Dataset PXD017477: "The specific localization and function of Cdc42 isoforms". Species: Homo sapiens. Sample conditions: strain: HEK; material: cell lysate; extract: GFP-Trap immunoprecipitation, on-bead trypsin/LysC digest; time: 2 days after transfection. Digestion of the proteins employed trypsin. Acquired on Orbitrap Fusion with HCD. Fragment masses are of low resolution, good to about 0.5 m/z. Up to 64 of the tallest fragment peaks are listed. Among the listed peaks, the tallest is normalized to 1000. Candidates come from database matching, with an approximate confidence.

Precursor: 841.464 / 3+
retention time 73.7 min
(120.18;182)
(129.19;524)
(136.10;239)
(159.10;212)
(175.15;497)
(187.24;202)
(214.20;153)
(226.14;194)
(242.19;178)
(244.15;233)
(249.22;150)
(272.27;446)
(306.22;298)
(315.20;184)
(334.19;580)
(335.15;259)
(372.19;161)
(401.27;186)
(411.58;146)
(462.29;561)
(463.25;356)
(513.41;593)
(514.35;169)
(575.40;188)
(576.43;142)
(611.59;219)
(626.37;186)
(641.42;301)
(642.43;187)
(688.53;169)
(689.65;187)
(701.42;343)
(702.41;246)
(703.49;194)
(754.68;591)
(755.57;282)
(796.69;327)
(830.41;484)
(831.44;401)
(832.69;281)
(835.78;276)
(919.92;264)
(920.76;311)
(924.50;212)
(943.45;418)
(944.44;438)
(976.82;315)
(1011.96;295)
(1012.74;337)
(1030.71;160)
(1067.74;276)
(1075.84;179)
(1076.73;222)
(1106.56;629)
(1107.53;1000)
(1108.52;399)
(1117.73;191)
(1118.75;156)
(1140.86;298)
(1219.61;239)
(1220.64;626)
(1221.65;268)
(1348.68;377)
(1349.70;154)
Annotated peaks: 136.10 [immonium Y] | 175.15 [y(1)] | 226.14 [b(2)-H2O] | 244.15 [b(2)] | 372.19 [b(3)] | 513.41 [y(4)] | 514.35 [y(4) isotope] | 611.59 [b(11)++] | 641.42 [y(5)] | 835.78 [precursor-H2O+++] | 919.92 [y(16)++] | 976.82 [y(17)++] | 1011.96 [y(18)++] | 1030.71 [y(8)] | 1106.56 [b(10)] | 1117.73 [y(9)] | 1118.75 [y(9) isotope]
Top candidate: DKQQALGDHLDLASYLLKPIQR - very high
Elemental formula: C112H184N32O34; Calculated mass: 2521.3653 Da; Intensity explained: 25%; Bonds covered: 12 of 21; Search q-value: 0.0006; Taxon: Homo sapiens; Observed mass: 2521.370 Da